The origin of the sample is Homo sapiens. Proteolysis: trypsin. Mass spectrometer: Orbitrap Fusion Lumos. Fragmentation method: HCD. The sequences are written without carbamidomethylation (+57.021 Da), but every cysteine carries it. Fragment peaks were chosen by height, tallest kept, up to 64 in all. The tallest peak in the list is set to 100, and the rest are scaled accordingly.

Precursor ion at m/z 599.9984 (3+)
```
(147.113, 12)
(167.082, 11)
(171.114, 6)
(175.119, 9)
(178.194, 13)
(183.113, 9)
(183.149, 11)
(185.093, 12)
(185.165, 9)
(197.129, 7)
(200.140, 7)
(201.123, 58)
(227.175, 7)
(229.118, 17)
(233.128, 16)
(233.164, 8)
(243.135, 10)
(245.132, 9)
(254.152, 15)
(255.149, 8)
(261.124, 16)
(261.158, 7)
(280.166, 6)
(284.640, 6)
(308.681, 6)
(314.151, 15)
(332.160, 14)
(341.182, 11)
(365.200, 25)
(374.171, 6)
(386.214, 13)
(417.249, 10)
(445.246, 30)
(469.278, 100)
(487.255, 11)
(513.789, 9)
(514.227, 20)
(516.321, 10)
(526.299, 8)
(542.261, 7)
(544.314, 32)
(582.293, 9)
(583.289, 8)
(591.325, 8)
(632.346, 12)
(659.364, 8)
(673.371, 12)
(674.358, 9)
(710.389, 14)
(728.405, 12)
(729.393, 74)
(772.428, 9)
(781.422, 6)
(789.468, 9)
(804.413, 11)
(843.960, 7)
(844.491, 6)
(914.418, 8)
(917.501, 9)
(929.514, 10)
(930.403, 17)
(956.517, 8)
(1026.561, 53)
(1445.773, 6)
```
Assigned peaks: 147.113 is y(1); 469.278 is y(4); 632.346 is y(5); 729.393 is y(6); 365.200 is y(6)++; 929.514 is y(8); 1026.561 is y(9); 513.789 is y(9)++; 229.118 is b(2); 772.428 is b(7); 956.517 is b(9); 728.405 is y(13)-NH3++; 542.261 is b(5)-H2O; 201.123 is a(2); 167.082 is int. PS-H2O; 185.093 is int. PS; 197.129 is int. VP; 233.128 is int. PY-CO; 233.164 is int. FL-CO; 261.124 is int. PY; 261.158 is int. FL; 314.151 is int. PSF-H2O; 332.160 is int. PSF; 445.246 is int. LPSF; 544.314 is int. PSFLV; 583.289 is int. PYPPQ
Peptide candidates:
- DLPSFLVPSLPYPPQK, probability 0.99
PTMs: none
Elemental formula: C87H132N18O23
Calculated mass: 1796.9713 Da
Explained intensity: 61%
Bonds covered: 8 of 15
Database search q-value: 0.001
From protein: Capping protein-inhibiting regulator of actin dynamics (CRACD, Q6ZU35)
Location: 794-809
Protein's organism: Homo sapiens
Order not shown by the fragments: D1-L2, P3-V7, P13-Q15